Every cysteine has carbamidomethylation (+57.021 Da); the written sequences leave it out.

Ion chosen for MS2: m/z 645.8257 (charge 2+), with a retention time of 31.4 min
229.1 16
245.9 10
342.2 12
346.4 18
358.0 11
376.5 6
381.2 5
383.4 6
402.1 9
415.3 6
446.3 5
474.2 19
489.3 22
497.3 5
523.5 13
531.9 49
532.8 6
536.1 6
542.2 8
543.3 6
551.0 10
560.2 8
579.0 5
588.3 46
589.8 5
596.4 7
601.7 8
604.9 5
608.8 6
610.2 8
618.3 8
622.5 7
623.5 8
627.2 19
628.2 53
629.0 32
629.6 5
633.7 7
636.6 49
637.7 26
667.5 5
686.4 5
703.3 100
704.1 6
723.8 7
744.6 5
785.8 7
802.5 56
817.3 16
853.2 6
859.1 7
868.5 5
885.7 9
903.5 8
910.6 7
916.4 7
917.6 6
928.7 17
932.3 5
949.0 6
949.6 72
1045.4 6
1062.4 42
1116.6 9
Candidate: VEIFVNDQGNR 0.99
Modifications: none
Theoretical neutral mass: 1289.6364 Da
Error: +0.3 ppm
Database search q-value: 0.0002
Explained peaks:
703.3,y(6)
949.6,y(8)
802.5,y(7)
636.6,prec-H2O++
531.9,y(9)++
588.3,b(5)
1062.4,y(9)
489.3,b(4)
474.2,y(4)
229.1,b(2)
817.3,b(7)
342.2,b(3)
402.1,y(7)++
1116.6,b(10)
596.4,y(10)++
932.3,y(8)-NH3

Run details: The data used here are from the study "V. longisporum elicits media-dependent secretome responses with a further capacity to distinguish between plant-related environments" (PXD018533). The sample under study is from Verticillium longisporum. Recorded for this sample: strain: Vl43; material: culture supernatant (exoproteome); medium: simulated xylem medium; time: 4 days in test medium after 4 days pre-culture. Cleavage enzyme: trypsin. Tandem mass spectra were obtained on LTQ Orbitrap Velos by means of CID fragmentation. The fragment scans are low resolution (about ±0.5 m/z).